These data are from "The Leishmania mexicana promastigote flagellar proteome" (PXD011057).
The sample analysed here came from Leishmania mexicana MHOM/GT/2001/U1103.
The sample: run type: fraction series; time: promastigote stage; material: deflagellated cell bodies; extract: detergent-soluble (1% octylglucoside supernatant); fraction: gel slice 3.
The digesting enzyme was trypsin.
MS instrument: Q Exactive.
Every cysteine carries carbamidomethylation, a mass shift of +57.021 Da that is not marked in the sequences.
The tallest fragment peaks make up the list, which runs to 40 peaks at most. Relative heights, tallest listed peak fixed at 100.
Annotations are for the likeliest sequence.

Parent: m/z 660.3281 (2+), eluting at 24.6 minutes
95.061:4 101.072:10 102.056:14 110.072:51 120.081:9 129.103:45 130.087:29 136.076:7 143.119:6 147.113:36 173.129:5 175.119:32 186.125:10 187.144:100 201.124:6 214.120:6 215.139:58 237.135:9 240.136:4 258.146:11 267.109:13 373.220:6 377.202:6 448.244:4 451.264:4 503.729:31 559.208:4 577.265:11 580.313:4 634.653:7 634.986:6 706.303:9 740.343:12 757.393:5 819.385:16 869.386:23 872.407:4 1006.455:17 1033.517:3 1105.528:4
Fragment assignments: y(1) at 147.113, y(3) at 377.202, y(4) at 448.244, y(6) at 740.343, y(7) at 869.386, y(8) at 1006.455, y(8)^2 at 503.729, y(9) at 1105.528, b(2) at 215.139, b(4) at 451.264, b(5) at 580.313, b(7) at 872.407, y(1)-H2O at 129.103, y(1)-NH3 at 130.087, y(2)-H2O at 258.146, a(2) at 187.144, internal-VH at 237.135, internal-HE at 267.109, immonium E at 102.056, immonium H at 110.072, immonium Y at 136.076
Possible sequences:
- TLVHEYEATEK | 0.99
Formula: C58H90N14O21 | Monoisotopic mass: 1318.6405 Da | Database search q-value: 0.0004 | Protein match: Translation initiation factor (LMXM_17_1290, E9ARA1) | Location: 609-619 | Protein's organism: Leishmania mexicana | Precursor neutral mass: 1318.642 Da | Residues whose order the peaks leave open: T1-L2, Y6-E7, T9-E10